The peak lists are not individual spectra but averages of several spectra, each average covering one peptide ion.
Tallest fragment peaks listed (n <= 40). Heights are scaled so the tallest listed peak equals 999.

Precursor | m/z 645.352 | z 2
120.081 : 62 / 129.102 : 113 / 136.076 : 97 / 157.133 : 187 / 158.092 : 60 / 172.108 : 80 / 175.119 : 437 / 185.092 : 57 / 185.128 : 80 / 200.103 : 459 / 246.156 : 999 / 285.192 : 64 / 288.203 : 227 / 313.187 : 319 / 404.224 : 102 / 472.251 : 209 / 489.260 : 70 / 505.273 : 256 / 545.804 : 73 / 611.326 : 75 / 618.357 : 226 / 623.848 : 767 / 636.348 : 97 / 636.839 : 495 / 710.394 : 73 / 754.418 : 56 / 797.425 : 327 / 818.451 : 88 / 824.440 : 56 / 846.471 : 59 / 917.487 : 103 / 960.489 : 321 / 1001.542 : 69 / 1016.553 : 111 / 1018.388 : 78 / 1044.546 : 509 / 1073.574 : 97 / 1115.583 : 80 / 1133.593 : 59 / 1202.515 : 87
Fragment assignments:
immonium Y	136.08
y1-NH3	158.09
a2	172.11
y1	175.12
b2	200.10
y2	246.16
a3	285.19
b3	313.19
y4	472.25
y8++	489.26
y9++	545.80
y5-NH3	611.33
precursor-H2O++	636.35
precursor-NH3++	636.84
y6-NH3	710.39
y7-NH3	797.43
b7	818.45
y8-NH3	960.49
a9	1016.55
b9	1044.55
y9-NH3	1073.57
b10	1115.58
Call: (carb)-GVLYSVRPEAR (99%)
PTMs: carbamylation on the N-terminus; Molecular formula: C56H92N18O17; Monoisotopic mass: 1288.6888 Da; Species: Escherichia coli; Residues the ladder does not order: G1-V2, Y4-R7, P8-E9

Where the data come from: Organism: Escherichia coli. For these spectra the fragmentation method was HCD.